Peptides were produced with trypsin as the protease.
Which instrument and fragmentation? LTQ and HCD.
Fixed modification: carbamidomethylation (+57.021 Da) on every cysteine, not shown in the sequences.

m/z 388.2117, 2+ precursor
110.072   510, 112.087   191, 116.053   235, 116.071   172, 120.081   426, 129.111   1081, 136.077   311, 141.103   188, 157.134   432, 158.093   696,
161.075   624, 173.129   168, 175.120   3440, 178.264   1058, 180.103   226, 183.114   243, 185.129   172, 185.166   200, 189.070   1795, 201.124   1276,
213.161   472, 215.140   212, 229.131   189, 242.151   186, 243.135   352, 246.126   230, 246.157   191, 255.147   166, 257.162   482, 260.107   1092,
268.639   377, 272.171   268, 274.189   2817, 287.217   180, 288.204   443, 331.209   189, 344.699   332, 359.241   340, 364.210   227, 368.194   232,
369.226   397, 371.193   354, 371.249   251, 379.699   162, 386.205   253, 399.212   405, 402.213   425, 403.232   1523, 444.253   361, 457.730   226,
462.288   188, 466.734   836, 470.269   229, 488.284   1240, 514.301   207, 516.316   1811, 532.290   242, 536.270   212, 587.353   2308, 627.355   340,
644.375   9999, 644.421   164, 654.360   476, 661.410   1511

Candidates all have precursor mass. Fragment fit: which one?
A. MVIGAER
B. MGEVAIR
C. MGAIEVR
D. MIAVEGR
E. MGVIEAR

C, which is MGAIEVR. Matched b and y ions stand at 2 for A, 6 for B, 8 for C, 2 for D and 6 for E.

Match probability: 99%
Fragment annotation:
644.375,y6
175.120,y1
274.189,y2
587.353,y5
516.316,y4
189.070,b2
403.232,y3
260.107,b3
158.093,y1-NH3
161.075,a2
257.162,y2-NH3
157.134,int. AI-CO
371.193,int. GAIE
243.135,int. IE
627.355,y6-NH3
386.205,y3-NH3
215.140,int. IE-CO
112.087,R-NH3 immonium
242.151,int. GAI
185.129,int. AI
379.699,prec-NH3^2